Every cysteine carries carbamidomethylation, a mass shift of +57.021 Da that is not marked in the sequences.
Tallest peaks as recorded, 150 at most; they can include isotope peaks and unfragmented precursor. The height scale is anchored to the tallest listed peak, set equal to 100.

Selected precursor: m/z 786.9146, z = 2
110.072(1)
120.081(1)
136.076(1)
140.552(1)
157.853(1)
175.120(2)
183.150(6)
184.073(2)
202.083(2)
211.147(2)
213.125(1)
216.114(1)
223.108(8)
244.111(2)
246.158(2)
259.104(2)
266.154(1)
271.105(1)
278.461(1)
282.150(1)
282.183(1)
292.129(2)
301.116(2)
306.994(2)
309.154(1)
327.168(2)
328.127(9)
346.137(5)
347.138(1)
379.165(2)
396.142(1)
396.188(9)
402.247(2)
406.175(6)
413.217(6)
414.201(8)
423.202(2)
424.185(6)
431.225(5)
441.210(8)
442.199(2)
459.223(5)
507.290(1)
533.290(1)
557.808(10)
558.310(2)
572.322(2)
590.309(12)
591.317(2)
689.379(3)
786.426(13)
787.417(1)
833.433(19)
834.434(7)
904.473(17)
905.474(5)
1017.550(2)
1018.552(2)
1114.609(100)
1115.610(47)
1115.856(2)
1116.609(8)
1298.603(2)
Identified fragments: y1 at 175.120, y2 at 246.158, y4 at 402.247, y5 at 533.290, y6 at 590.309, y7 at 689.379, y9 at 833.433, y10 at 904.473, y11 at 1017.550, y12 at 1114.609, y12^2+ at 557.808, b3 at 259.104, b4 at 346.137, b5 at 459.223, b4-H2O at 328.127, b5-H2O at 441.210, b5-NH3 at 442.199, a5 at 431.225, int LP-CO at 183.150, int SN-H2O at 184.073, int SN at 202.083, int LP at 211.147, int PIA at 282.183, b4 isotope at 347.138, y12^2+ isotope at 558.310, y6 isotope at 591.317, y9 isotope at 834.434, y10 isotope at 905.474, y11 isotope at 1018.552, y12 isotope at 1115.610, y12 2nd isotope at 1116.609
Proposed peptides: {"GSNSLPIAGSVGMGVAR": 0.99}
Calculated mass: 1571.8090 Da; Precursor error: +3.6 ppm; Explained intensity: 76%; Cleavages seen: 12 of 16; Protein match: Protein Smaug homolog 2 (SAMD4B, Q5PRF9); Precursor neutral mass: 1571.815 Da

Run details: Sample source (organism): Homo sapiens. The peptide ions were fragmented by HCD.